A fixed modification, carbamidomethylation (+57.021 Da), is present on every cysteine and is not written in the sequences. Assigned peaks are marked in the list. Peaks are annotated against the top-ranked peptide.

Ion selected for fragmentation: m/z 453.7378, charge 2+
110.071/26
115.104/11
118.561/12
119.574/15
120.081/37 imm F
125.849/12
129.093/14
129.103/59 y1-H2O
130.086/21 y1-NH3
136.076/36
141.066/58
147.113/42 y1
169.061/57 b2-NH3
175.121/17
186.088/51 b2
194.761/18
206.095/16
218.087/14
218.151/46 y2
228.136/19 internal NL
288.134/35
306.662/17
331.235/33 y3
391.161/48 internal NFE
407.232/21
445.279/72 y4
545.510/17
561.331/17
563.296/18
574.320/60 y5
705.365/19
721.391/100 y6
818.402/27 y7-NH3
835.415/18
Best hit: ANFENLAK
Confidence: 0.99
Theoretical neutral mass: 905.4607 Da
Matched intensity: 62%
Bond coverage: 6 of 7
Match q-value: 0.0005
Species: Homo sapiens

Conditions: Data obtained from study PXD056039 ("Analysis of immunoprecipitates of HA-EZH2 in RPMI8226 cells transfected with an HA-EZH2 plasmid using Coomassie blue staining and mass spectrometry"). The sample analysed here came from Homo sapiens. Recorded for this sample: strain: RPMI8226; material: myeloma cell line immunoprecipitate; genotype: transfected with HA-EZH2 plasmid; treatment: anti-HA immunoprecipitation (bait HA-EZH2); extract: anti-HA immunoprecipitate, SDS-PAGE gel band, trypsin digest. Proteins were digested with trypsin. The peptide ions were fragmented by HCD; the mass spectrometer was LTQ Orbitrap.